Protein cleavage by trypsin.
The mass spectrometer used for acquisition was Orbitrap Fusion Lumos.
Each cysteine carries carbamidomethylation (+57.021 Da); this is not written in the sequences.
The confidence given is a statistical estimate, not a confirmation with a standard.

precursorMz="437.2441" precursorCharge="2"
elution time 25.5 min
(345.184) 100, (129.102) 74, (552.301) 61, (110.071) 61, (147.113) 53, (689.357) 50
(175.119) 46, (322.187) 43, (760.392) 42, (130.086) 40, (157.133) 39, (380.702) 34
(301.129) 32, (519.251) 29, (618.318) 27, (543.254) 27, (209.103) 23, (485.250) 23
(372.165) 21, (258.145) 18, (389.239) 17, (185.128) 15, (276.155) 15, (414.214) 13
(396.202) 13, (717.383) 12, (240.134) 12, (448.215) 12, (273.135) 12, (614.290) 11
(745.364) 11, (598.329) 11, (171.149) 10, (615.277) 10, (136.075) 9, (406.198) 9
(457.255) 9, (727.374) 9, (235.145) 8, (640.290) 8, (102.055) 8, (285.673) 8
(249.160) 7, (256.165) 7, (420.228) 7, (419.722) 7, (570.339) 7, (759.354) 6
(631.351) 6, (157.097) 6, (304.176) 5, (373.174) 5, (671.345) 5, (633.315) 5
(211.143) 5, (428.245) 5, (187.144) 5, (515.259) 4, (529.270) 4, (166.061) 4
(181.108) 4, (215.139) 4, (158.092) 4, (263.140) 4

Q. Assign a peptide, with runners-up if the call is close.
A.
* LAHYLEK (confidence 99%)

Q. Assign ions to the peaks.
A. 102.06 is E immonium, 110.07 is H immonium, 129.10 is y1-H2O, 130.09 is y1-NH3, 136.08 is Y immonium, 147.11 is y1, 157.13 is a2, 181.11 is internal AH-CO, 185.13 is b2, 209.10 is internal AH, 258.15 is y2-H2O, 273.14 is internal HY-CO, 276.16 is y2, 301.13 is internal HY, 304.18 is b3-H2O, 322.19 is b3, 345.18 is y5²⁺, 372.17 is internal AHY, 380.70 is y6²⁺, 389.24 is y3, 406.20 is internal YLE, 414.21 is internal HYL, 457.26 is a4, 485.25 is b4, 543.25 is internal HYLE, 552.30 is y4, 570.34 is a5, 598.33 is b5, 671.35 is y5-H2O, 689.36 is y5, 727.37 is b6, 760.39 is y6

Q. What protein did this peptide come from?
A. Carnitine O-acetyltransferase (CRAT, P43155), residues 603 to 609.